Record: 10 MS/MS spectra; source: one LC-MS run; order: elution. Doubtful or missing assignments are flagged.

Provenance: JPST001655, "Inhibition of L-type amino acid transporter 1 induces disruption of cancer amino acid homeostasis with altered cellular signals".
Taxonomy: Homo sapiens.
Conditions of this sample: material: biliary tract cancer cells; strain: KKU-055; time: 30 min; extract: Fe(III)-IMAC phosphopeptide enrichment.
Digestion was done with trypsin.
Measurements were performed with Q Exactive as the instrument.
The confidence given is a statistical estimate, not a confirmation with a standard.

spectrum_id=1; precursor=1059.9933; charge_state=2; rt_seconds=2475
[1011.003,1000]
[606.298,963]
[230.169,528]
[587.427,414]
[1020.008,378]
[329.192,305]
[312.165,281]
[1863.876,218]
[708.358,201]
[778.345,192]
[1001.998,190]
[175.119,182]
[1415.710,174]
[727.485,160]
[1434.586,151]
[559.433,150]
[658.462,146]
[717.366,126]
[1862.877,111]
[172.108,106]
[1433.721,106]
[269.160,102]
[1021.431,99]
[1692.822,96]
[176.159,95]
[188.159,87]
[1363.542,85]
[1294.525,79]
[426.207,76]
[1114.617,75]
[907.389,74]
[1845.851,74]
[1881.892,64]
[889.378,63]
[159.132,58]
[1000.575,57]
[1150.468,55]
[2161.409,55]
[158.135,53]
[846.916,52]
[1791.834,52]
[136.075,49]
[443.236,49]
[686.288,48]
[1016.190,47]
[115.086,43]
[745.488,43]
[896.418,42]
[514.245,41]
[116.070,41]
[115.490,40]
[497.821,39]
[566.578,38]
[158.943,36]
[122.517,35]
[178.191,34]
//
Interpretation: [TMT6plex]-K[TMT6plex]AS[Phospho]GSENEGDYNPGR 80% / [TMT6plex]-K[TMT6plex]ASGS[Phospho]ENEGDYNPGR 20%
Annotated peaks, taking the likeliest candidate:
136.075 Imm-Y
175.119 y1
230.169 cleaved tag
312.165 y3-NH3
329.192 y3
426.207 y4-NH3
443.236 y4
559.433 a1
587.427 b1
606.298 y5
658.462 b2
708.358 b10-H3PO4²⁺
727.485 b3-H3PO4
778.345 y7
846.916 b12-H3PO4²⁺
889.378 y8-H2O
907.389 y8
1000.575 b6-H3PO4
1011.003 parent-H3PO4²⁺
1021.431 y9
1114.617 b7-H3PO4
1150.468 y10
1294.525 y12
1363.542 y13-H3PO4
1415.710 b10-H3PO4
1434.586 y14-H3PO4
1692.822 b12-H3PO4

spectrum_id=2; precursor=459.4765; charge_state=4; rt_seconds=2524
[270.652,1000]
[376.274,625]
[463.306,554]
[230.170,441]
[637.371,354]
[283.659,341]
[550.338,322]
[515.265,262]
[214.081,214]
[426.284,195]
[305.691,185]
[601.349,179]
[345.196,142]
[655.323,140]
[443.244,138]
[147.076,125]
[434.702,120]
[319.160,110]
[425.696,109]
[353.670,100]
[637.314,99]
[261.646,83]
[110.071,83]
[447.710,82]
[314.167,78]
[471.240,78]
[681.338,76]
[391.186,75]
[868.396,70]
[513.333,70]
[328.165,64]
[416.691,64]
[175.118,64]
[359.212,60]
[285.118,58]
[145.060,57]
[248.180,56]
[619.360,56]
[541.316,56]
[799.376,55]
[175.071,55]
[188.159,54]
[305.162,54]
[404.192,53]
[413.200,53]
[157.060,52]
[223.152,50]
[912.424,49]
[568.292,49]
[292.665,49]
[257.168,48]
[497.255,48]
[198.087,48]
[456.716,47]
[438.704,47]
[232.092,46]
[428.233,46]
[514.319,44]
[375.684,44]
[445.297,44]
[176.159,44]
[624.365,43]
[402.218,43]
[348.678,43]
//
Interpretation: [TMT6plex]-DTS[Phospho]PSSGSAVSSSK[TMT6plex] 55% / [TMT6plex]-DT[Phospho]SPSSGSAVSSSK[TMT6plex] 20%
Annotated peaks, taking the likeliest candidate:
214.081 SSG-H2O internal
223.152 y2-H2O²⁺
230.170 cleaved tag
232.092 SSG internal
345.196 b1
376.274 y1
428.233 b2-H2O
445.297 y2-H2O
463.306 y2
515.265 b3-H3PO4
550.338 y3
619.360 y4-H2O
637.371 y4

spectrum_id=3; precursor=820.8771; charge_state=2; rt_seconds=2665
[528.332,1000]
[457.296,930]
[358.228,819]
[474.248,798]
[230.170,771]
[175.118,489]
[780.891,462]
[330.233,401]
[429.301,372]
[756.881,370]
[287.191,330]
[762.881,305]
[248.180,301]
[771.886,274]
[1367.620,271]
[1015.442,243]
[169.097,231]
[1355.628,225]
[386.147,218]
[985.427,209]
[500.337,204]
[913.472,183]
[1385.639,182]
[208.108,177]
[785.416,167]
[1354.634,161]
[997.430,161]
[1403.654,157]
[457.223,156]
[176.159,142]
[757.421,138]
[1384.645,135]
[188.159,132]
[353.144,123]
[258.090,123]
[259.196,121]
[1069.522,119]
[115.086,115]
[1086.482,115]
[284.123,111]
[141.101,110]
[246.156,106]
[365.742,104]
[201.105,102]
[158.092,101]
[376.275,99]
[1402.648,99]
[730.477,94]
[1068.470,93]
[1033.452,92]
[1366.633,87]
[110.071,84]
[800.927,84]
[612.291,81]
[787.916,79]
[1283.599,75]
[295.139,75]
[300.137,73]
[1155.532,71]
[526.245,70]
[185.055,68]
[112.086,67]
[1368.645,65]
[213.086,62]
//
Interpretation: [TMT6plex]-GAVAPC[Carbamidomethyl]QSS[Phospho]PMAR 85% / [TMT6plex]-GAVAPC[Carbamidomethyl]QS[Phospho]SPMAR 10%
Annotated peaks, taking the likeliest candidate:
112.086 Imm-R-NH3
141.101 AP-CO internal
158.092 y1-NH3
169.097 AP internal
175.118 y1
230.170 cleaved tag
246.156 y2
258.090 PC[Carbamidomethyl] internal
259.196 a1
287.191 b1
300.137 PMA internal
330.233 a2
358.228 b2
386.147 PC[Carbamidomethyl]Q internal
429.301 a3
457.223 y4-NH3
457.296 b3
474.248 y4
500.337 a4
528.332 b4
757.421 a6
771.886 parent-H3PO4²⁺
785.416 b6
913.472 b7
1015.442 y9-H3PO4
1069.522 b9-H3PO4
1086.482 y10-H3PO4
1368.645 b12-H3PO4

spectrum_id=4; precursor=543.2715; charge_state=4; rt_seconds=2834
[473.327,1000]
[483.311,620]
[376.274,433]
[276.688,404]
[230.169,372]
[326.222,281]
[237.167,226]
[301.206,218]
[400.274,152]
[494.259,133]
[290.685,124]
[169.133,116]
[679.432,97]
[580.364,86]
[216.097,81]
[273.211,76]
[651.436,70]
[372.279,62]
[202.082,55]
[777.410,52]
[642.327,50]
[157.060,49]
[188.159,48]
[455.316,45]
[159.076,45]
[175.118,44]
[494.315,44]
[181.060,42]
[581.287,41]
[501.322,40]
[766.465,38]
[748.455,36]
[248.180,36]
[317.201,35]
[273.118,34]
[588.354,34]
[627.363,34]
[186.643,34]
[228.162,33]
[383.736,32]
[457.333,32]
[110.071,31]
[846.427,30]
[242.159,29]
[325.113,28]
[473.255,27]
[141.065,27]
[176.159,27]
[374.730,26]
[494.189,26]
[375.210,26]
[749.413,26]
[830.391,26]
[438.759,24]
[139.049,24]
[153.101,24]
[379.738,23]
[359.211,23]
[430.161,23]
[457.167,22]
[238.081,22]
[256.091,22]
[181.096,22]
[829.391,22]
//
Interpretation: [TMT6plex]-AVT[Phospho]PVSQGSNSSSADPK[TMT6plex] 90%
Annotated peaks:
141.065 SA-H2O internal
159.076 SA internal
202.082 SN internal
216.097 SQ internal
230.169 cleaved tag
237.167 y2²⁺
273.118 SQG internal
273.211 a1
301.206 b1
372.279 a2
376.274 y1
400.274 b2
455.316 y2-H2O
473.327 y2
483.311 b3-H3PO4
580.364 b4-H3PO4
581.287 b3
588.354 y3
679.432 b5-H3PO4
749.413 a5
766.465 b6-H3PO4
777.410 b5
846.427 b6-H2O

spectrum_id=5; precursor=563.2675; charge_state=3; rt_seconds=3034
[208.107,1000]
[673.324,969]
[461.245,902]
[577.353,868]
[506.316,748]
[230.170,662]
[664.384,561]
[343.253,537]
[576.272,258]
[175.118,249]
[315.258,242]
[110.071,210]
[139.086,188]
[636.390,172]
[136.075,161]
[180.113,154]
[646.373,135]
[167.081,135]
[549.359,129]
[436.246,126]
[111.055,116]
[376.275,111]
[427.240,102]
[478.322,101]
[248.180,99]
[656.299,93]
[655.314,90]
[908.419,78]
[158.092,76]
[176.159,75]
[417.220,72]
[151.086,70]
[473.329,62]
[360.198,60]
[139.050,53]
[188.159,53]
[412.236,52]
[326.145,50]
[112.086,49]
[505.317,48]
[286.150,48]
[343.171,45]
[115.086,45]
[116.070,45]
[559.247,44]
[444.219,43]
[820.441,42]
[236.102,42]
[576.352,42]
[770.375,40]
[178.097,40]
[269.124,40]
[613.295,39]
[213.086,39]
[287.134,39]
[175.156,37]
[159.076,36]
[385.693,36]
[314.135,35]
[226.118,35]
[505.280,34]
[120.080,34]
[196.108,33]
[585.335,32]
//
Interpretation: [TMT6plex]-IYASSS[Phospho]PPDTGQR 95%
Annotated peaks:
112.086 Imm-R-NH3
136.075 Imm-Y
158.092 y1-NH3
159.076 AS internal
175.118 y1
213.086 PD internal
230.170 cleaved tag
269.124 TGQ-H2O internal
286.150 y2-NH3
287.134 TGQ internal
314.135 PDT internal
315.258 a1
343.171 y3-NH3
343.253 b1
360.198 y3
385.693 y7²⁺
444.219 y4-NH3
461.245 y4
478.322 a2
506.316 b2
549.359 a3
559.247 y5-NH3
576.272 y5
577.353 b3
636.390 a4
646.373 b4-H2O
655.314 y6-H2O
656.299 y6-NH3
664.384 b4
673.324 y6
770.375 y7
820.441 b6-H3PO4

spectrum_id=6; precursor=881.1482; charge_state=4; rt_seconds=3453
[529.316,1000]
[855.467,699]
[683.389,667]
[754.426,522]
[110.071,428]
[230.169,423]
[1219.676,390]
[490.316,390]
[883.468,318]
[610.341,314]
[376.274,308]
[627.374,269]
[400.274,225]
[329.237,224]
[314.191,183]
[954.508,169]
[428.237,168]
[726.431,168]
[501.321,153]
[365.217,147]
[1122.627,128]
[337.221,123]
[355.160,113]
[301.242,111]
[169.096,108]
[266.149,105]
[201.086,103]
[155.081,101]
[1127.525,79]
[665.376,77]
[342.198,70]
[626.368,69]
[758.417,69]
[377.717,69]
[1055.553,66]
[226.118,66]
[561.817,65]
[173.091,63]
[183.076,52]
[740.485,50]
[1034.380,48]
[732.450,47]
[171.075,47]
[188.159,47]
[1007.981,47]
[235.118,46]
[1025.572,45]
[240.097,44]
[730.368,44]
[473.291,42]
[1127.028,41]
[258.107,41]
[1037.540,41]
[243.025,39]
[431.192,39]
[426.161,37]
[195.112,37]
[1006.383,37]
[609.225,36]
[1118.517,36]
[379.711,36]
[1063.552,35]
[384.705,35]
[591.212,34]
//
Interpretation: [TMT6plex]-VAEPGAEATSS[Phospho]TGEES[Phospho]GSEHPPAVPMHNK[TMT6plex] 15% / [TMT6plex]-VAEPGAEATS[Phospho]S[Phospho]TGEESGSEHPPAVPMHNK[TMT6plex] 10% / [TMT6plex]-VAEPGAEATSS[Phospho]TGEESGS[Phospho]EHPPAVPMHNK[TMT6plex] 10% / [TMT6plex]-VAEPGAEATSSTGEES[Phospho]GS[Phospho]EHPPAVPMHNK[TMT6plex] 10%
Annotated peaks, taking the likeliest candidate:
110.071 Imm-H
155.081 PG internal
169.096 PA internal
173.091 AT internal
183.076 AE-H2O internal
195.112 PP internal
201.086 AE internal
226.118 PGA internal
230.169 cleaved tag
235.118 HP internal
240.097 GAE-H2O internal
258.107 GAE internal
266.149 PPA internal
301.242 a1
314.191 y3²⁺
329.237 b1
355.160 AEPG internal
365.217 PPAV internal
376.274 y1
379.711 y4²⁺
400.274 b2
428.237 y5²⁺
473.291 y2-NH3
490.316 y2
501.321 a3
529.316 b3
561.817 y8²⁺
610.341 y9²⁺
626.368 b4
627.374 y3
665.376 b5-H2O
683.389 b5
726.431 a6
754.426 b6
758.417 y4
855.467 y5
883.468 b7
954.508 b8
1025.572 y7
1037.540 b9-H2O
1055.553 b9
1122.627 y8
1219.676 y9

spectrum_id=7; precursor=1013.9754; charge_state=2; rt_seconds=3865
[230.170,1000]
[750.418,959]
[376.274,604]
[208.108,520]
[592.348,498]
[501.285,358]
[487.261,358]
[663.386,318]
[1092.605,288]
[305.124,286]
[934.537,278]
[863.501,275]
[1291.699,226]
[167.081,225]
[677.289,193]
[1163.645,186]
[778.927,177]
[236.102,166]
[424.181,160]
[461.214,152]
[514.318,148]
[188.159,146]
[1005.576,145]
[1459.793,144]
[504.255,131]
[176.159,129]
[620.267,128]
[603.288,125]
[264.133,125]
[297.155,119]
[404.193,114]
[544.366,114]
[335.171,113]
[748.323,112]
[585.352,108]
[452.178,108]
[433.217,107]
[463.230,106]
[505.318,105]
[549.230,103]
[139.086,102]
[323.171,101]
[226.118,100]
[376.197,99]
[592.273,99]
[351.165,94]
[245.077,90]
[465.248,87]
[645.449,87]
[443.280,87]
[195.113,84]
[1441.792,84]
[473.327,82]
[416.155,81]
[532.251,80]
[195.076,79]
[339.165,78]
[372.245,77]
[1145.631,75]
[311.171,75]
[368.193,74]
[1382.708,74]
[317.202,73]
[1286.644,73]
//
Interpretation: [Acetyl]-SSSS[Phospho]PPAGAASAAISASEK[TMT6plex] 70% / [Acetyl]-SS[Phospho]SSPPAGAASAAISASEK[TMT6plex] 10% / [Acetyl]-SSS[Phospho]SPPAGAASAAISASEK[TMT6plex] 10% / [Acetyl]-S[Phospho]SSSPPAGAASAAISASEK[TMT6plex] 5%
Annotated peaks, taking the likeliest candidate:
226.118 PAG internal
230.170 cleaved tag
297.155 PAGA internal
323.171 PPAG internal
368.193 PAGAA internal
376.274 y1
465.248 PPAGAA internal
505.318 y2
592.348 y3
663.386 y4
750.418 y5
778.927 y15²⁺
863.501 y6
934.537 y7
1005.576 y8
1092.605 y9
1145.631 y10-H2O
1163.645 y10
1291.699 y12
1441.792 y14-H2O
1459.793 y14

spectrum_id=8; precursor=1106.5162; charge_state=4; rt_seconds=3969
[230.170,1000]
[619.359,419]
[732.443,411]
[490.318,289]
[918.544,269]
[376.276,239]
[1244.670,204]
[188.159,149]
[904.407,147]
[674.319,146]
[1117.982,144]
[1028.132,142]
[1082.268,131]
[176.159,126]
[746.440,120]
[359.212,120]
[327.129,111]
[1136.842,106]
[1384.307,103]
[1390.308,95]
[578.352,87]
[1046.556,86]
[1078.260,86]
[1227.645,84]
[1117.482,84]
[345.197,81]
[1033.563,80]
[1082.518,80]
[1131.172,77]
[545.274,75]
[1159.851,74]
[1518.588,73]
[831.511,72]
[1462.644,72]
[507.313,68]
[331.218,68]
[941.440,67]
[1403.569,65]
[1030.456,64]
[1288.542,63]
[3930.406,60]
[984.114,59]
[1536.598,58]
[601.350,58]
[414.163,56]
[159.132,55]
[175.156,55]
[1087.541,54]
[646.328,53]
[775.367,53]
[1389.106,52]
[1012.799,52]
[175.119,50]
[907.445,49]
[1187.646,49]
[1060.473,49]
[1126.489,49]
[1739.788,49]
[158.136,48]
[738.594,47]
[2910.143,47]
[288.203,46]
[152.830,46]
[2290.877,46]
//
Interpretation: [TMT6plex]-EGEETEGS[Phospho]EEDDK[TMT6plex]ENDK[TMT6plex]TEEMPNDSVLENK[TMT6plex] 95%
Annotated peaks:
230.170 cleaved tag
327.129 PND internal
331.218 a1
359.212 b1
376.276 y1
414.163 PNDS internal
490.318 y2
545.274 b3
601.350 y3-H2O
619.359 y3
674.319 b4
732.443 y4
775.367 b5
831.511 y5
904.407 b6
918.544 y6
1030.456 b8-H3PO4
1033.563 y7
1046.556 y14²⁺
1117.482 b16-H3PO4²⁺
1117.982 b16-H3PO4²⁺+i
1227.645 y9-NH3
1244.670 y9
1288.542 b10-H3PO4
1403.569 b11-H3PO4
1518.588 b12-H3PO4

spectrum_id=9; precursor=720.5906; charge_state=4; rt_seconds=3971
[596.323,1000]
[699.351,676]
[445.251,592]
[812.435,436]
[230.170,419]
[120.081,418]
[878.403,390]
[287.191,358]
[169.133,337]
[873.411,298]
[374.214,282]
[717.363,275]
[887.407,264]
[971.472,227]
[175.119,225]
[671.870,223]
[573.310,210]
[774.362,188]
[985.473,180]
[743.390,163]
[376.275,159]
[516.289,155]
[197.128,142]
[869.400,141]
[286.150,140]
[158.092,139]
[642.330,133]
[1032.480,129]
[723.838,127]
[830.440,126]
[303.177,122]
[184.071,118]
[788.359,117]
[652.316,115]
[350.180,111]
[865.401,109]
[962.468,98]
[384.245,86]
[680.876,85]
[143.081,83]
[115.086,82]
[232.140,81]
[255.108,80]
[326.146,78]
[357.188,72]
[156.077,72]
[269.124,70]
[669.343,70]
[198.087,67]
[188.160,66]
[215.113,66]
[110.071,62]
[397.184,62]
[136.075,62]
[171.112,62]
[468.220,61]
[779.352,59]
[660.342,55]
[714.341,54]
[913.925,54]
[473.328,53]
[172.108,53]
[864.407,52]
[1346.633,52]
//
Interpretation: [TMT6plex]-GPPDFSSDEEREPTPVLGS[Phospho]GAAAAGR 95% / [TMT6plex]-GPPDFSSDEEREPT[Phospho]PVLGSGAAAAGR 5%
Annotated peaks, taking the likeliest candidate:
115.086 AA-CO internal
120.081 Imm-F
143.081 AA internal
158.092 y1-NH3
169.133 PV-CO internal
171.112 LG internal
175.119 y1
197.128 PV internal
215.113 y2-NH3
230.170 cleaved tag
232.140 y2
286.150 y3-NH3
287.191 b1
303.177 y3
350.180 y9-H3PO4²⁺
357.188 y4-NH3
374.214 y4
384.245 b2
445.251 y5
516.289 y6
573.310 y7
596.323 b4
642.330 y8-H3PO4
699.351 y9-H3PO4
723.838 b11²⁺
743.390 b5
779.352 b12-H2O²⁺
788.359 b12²⁺
812.435 y10-H3PO4
878.403 b14-H2O²⁺
887.407 b14²⁺
985.473 b16²⁺
1032.480 b8

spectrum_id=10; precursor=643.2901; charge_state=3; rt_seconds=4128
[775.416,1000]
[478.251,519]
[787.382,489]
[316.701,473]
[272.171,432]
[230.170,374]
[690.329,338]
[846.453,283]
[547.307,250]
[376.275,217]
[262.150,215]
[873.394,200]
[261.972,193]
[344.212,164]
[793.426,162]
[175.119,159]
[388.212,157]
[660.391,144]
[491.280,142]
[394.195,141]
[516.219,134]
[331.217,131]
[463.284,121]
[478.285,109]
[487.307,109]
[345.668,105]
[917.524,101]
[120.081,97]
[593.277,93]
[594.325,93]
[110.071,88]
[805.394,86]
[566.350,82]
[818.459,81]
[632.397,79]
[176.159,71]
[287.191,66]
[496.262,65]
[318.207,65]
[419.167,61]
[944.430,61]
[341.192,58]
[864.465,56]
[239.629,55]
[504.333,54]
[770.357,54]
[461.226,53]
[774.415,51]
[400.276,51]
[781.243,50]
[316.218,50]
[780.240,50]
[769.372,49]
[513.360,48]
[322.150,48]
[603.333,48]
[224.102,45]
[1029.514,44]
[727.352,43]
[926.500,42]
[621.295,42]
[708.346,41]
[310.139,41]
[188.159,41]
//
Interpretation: [TMT6plex]-TFS[Phospho]LDAVPPDHS[Phospho]PR 99%
Annotated peaks:
110.071 Imm-H
120.081 Imm-F
175.119 y1
230.170 cleaved tag
239.629 y4-H3PO4²⁺
272.171 y2
310.139 PPD internal
331.217 b1
341.192 y3-H3PO4
345.668 y6-H3PO4²⁺
394.195 y7-H3PO4²⁺
478.251 y4-H3PO4
478.285 b2
547.307 b3-H3PO4
593.277 y5-H3PO4
660.391 b4-H3PO4
690.329 y6-H3PO4
775.416 b5-H3PO4
787.382 y7-H3PO4
846.453 b6-H3PO4
873.394 b5
944.430 b6